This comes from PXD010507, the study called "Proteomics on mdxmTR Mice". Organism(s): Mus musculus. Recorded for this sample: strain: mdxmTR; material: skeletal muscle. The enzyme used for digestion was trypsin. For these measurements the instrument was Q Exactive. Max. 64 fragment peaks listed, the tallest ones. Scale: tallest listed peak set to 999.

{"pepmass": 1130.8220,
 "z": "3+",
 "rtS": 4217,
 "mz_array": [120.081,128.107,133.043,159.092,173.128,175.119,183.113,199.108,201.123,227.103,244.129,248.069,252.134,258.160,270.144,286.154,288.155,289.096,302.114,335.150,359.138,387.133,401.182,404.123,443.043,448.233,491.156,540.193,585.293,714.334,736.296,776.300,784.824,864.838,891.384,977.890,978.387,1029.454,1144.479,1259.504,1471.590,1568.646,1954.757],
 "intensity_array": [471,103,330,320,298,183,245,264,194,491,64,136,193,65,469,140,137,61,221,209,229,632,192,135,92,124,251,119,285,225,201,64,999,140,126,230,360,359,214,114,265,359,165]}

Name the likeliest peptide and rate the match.
VTSLSC(+57.02)GADWVFIPEC(+57.02)PPDDDWEEHLC(+57.02)R
Estimated probability: 0.99

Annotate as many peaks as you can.
ion	m/z
y12^2	784.824
internal PEC(+57.02)	387.133
internal PE	227.103
imm F	120.081
b3-H2O	270.144
y15^2 13C	978.387
y7	1029.454
y12	1568.646
imm C(cam)	133.043
imm W	159.092
a2	173.128
y4	585.293
y11	1471.590
internal PE-CO	199.108
b2-H2O	183.113
y15^2	977.890
y5	714.334
internal DW	302.114
y8	1144.479
y2	335.150
y11^2	736.296
b2	201.123
internal DWV	401.182
y1	175.119
y15	1954.757
internal WV	286.154
y13^2	864.838
b3	288.155
internal SC(+57.02)	248.069
internal C(+57.02)GAD	404.123
b9	891.384
y3	448.233
internal PPDDD	540.193
y9	1259.504
internal WV-CO	258.160
internal C(+57.02)GA	289.096

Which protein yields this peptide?
ATP-dependent 6-phosphofructokinase, muscle type (Pfkm, P47857), residues 218 to 245.

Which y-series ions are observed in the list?
y1, y2, y3, y4, y5, y7, y8, y9, y11, y12, y13 and y15.

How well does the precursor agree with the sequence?
theoretical_mz=1130.8215; error=+0.4 ppm.